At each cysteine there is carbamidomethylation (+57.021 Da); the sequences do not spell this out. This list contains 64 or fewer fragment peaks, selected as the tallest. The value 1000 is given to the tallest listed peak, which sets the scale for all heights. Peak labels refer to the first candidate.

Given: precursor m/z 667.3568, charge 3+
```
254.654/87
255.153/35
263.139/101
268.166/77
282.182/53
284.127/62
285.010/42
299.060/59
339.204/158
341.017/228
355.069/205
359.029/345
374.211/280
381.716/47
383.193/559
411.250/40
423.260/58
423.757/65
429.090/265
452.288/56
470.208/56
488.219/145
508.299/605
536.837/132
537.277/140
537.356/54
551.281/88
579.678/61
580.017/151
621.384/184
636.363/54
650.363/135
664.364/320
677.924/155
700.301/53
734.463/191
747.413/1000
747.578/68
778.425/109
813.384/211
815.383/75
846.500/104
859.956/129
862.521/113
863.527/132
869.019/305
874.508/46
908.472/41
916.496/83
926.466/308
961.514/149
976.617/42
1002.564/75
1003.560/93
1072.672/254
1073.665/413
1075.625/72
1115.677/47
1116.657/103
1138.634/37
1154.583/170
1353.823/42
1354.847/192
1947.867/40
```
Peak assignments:
mz,ion
537.277,y(4)
650.363,y(5) +L
747.413,y(6) +P
374.211,y(6)^2
846.500,y(7) +V
961.514,y(8) +D
488.219,b(5)
700.301,b(7) +PD
813.384,b(8) +L
926.466,b(9) +I
1154.583,b(11) +ID
470.208,b(5)-18
908.472,b(9)-18
Hits:
1. SGPVM[+15.9949]PDLIIDVPLFSQR 99%
Precursor error: +1.9 ppm; Explained intensity: 28%; Bond coverage: 9 of 17; Protein: Immunity MXAN-0049 protein domain-containing protein (MXAN_2099, Q1DAJ6); Protein positions: 21-38; Taxon: Myxococcus xanthus; Precursor neutral mass: 1999.049 Da
Likely also present: VYPGLDPALPLQLLPHVR [z=3] - b(2) 263.139, y(3) 411.250, y(4) 508.299, y(5) 621.384, y(9) 1072.672

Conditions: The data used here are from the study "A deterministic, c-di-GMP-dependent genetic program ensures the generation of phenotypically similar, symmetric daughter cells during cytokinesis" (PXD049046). The sample was prepared from Myxococcus xanthus. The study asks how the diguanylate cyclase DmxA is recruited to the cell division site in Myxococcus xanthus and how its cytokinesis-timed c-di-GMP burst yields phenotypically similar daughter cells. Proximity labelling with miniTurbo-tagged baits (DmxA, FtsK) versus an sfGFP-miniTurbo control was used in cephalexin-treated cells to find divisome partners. The sample: material: cells; treatment: biotin 100 µM and cephalexin 35 µg/ml; time: 4 h; medium: 1% CTT liquid medium; extract: streptavidin enrichment of biotinylated proteins, on-bead tryptic digest. enzyme=trypsin. These are HCD spectra acquired on Orbitrap Exploris 480.